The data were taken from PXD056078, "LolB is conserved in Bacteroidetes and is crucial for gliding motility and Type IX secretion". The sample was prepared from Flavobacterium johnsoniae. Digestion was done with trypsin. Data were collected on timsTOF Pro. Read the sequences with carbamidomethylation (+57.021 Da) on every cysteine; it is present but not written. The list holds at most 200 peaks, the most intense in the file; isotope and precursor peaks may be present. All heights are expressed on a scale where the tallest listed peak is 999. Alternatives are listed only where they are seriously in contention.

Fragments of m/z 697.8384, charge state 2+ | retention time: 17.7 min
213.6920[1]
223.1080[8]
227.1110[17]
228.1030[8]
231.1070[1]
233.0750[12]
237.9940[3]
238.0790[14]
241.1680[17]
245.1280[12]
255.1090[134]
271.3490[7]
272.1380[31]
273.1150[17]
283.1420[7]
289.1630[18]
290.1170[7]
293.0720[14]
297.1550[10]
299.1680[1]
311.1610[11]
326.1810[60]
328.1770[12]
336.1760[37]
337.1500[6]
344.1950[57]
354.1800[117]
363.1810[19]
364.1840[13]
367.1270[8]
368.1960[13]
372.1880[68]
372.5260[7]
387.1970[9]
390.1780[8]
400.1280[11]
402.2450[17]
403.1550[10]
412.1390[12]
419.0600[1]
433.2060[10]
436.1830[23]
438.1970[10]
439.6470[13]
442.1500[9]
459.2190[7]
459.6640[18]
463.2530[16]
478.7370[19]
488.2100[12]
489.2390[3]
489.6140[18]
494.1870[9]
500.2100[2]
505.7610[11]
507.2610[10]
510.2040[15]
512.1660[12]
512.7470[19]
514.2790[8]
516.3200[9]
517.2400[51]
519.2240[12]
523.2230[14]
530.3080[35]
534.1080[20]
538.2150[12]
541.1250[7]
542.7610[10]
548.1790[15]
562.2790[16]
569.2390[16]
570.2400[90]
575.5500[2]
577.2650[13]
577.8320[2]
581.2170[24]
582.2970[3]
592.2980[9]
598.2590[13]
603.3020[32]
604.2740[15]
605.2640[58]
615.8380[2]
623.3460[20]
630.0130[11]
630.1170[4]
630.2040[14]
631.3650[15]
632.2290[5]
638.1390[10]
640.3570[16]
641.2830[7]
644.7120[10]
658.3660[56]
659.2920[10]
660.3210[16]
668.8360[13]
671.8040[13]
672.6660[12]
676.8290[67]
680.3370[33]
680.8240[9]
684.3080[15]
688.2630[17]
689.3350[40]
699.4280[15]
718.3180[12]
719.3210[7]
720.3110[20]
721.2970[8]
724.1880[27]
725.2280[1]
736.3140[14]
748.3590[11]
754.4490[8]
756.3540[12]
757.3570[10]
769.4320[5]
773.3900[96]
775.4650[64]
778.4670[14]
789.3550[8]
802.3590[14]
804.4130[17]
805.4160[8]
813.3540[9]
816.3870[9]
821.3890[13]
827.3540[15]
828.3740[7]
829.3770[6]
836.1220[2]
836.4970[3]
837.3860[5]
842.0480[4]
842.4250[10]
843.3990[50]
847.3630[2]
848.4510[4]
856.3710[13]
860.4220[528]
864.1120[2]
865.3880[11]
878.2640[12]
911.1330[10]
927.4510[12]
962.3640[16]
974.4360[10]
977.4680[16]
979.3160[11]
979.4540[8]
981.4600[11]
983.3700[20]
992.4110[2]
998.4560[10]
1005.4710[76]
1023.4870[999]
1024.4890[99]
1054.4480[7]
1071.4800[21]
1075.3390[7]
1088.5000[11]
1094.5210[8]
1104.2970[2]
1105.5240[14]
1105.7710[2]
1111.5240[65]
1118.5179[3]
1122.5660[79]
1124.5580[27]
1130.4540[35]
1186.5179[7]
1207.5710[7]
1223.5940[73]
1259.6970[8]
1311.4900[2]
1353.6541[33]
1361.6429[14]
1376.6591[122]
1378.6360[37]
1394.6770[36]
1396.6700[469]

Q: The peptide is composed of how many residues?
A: Residue count: 12.

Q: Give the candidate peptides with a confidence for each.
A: GNTVYSDQQLNR (0.99)

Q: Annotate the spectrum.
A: [(289.16, "y2+"), (402.25, "y3+"), (530.31, "y4+"), (658.37, "y5+"), (773.39, "y6+"), (387.20, "y6++"), (860.42, "y7+"), (1023.49, "y8+"), (1122.57, "y9+"), (1223.59, "y10+"), (273.12, "b3+"), (372.19, "b4+"), (272.14, "y2-NH3+"), (756.35, "y6-NH3+"), (842.43, "y7-H2O+"), (843.40, "y7-NH3+"), (1005.47, "y8-H2O+"), (1105.52, "y9-NH3+"), (603.30, "y10-H2O++"), (660.32, "y11-H2O++"), (255.11, "b3-H2O+"), (354.18, "b4-H2O+"), (517.24, "b5-H2O+"), (604.27, "b6-H2O+"), (605.26, "b6-NH3+"), (847.36, "b8-H2O+"), (1088.50, "b10-H2O+"), (245.13, "a3+"), (344.20, "a4+"), (689.34, "parent-NH3++"), (364.18, "internal TVY"), (494.19, "internal YSDQ"), (757.36, "y6-NH3+ 13C"), (1024.49, "y8+ 13C")]

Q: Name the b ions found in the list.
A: b3 and b4.